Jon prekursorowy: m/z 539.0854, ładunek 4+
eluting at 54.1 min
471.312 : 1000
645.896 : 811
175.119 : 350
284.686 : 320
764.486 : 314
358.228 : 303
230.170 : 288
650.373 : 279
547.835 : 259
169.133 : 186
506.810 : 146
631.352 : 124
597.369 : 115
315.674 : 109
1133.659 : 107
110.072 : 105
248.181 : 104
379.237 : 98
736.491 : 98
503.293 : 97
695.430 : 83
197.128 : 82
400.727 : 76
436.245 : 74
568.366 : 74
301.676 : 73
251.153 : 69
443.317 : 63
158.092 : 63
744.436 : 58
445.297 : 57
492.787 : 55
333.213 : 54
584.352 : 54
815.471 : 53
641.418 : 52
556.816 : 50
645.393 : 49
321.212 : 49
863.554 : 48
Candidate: [+229.1629]-QLPPVVPVSK[+229.1629]PGALHR, confident
Modified residues: a TMT 6/10/11-plex tag on the N-terminus and a TMT 6/10/11-plex tag on K10 | Elemental formula: C94[13C]8H171N25[15N]2O23 | Calculated mass: 2152.3250 Da | Mass error: -5.8 ppm | Intensity explained: 72% | Cleavages seen: 9 of 15 | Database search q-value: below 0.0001 | Protein: Telethonin (TCAP, F6ZRJ3) | Order not shown by the fragments: P4-V5, S9-K10, P11-H15
Annotation:
| m/z | ion |
|---|---|
| 110.072 | imm H |
| 158.092 | y1-NH3 |
| 169.133 | PV-CO internal |
| 175.119 | y1 |
| 197.128 | PV internal |
| 230.170 | whole tag |
| 358.228 | b1 |
| 443.317 | a2 |
| 445.297 | SK[+229.1629] internal |
| 471.312 | b2 |
| 547.835 | y8++ |
| 568.366 | b3 |
| 597.369 | y9++ |
| 641.418 | PVSK[+229.1629] internal |
| 645.896 | y10++ |
| 650.373 | y6 |
| 695.430 | y11++ |
| 736.491 | a5 |
| 764.486 | b5 |
| 863.554 | b6 |

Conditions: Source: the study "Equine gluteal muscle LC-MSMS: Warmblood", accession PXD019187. Source species: Equus caballus. Sample details: strain: Warmblood; material: gluteus medius muscle; mixed groups: myofibrillar myopathy and control horses in one TMT10 set; extract: RIPA buffer protein extract, tryptic peptides. The digesting enzyme was trypsin. Measured on Q Exactive HF.